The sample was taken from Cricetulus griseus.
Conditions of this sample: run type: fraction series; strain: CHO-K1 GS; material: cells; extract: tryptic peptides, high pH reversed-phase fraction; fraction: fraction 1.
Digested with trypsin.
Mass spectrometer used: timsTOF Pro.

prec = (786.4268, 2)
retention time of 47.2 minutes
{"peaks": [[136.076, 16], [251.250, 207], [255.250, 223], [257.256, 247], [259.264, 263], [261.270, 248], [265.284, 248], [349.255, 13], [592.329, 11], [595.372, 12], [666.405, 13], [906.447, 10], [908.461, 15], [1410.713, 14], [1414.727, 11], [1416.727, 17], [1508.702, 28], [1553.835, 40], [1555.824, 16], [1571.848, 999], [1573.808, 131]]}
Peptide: [+304.2071]-ASEANEASGK[+304.2071] (confidence 0.80); else anything else (confidence 0.20)
Fragment ions: 595.372: y3 | 666.405: y4 | 592.329: b3 | 906.447: b6 | 1571.848: p